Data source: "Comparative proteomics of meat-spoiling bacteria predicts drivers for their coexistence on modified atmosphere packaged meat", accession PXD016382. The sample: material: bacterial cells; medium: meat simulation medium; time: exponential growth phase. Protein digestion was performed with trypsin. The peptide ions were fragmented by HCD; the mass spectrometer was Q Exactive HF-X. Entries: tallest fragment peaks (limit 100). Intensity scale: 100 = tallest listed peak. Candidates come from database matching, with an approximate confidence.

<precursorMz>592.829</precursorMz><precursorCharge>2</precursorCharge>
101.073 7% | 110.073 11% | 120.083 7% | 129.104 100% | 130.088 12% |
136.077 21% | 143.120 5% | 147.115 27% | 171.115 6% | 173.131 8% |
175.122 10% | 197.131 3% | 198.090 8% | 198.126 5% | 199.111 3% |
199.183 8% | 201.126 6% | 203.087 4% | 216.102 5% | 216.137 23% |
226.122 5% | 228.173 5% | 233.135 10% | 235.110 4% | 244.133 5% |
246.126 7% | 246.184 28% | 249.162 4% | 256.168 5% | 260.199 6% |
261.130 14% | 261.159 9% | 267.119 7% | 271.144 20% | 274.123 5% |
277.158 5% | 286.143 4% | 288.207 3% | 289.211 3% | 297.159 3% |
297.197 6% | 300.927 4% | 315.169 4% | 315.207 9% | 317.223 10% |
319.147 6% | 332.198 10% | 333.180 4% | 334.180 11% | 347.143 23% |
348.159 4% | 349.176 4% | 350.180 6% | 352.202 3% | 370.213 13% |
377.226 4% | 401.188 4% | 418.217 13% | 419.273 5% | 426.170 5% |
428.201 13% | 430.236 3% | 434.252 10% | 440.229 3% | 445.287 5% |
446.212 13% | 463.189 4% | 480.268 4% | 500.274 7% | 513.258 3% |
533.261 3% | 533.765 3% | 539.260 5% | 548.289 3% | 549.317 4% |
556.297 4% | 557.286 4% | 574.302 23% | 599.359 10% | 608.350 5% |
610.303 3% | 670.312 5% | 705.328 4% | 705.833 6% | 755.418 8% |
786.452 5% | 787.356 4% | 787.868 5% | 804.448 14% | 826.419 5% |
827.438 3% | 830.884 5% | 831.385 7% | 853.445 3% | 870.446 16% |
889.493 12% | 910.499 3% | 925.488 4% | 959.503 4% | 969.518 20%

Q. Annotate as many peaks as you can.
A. 147.115 = y(1)+ +K; 261.159 = y(2)+ +N; 332.198 = y(3)+ +A; 445.287 = y(4)+ +L; 608.350 = y(5)+ +Y; 755.418 = y(6)+ +F; 870.446 = y(7)+ +D; 969.518 = y(8)+ +V; 216.137 = b(2)+ +SK; 315.207 = b(3)+ +V; 430.236 = b(4)+ +D; 129.104 = y(1)-H2O+; 130.088 = y(1)-NH3+; 244.133 = y(2)-NH3+; 315.169 = y(3)-NH3+; 198.126 = b(2)-H2O+; 199.111 = b(2)-NH3+; 297.197 = b(3)-H2O+; 426.170 = int DFY; 539.260 = int DFYL; 120.083 = Imm-F; 136.077 = Imm-Y

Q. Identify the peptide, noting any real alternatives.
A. SKVDFYLANK, probability 99%

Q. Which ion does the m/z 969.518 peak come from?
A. The signal at m/z 969.518 corresponds to y(8)+, namely the last 8 residues (VDFYLANK), charge 1+.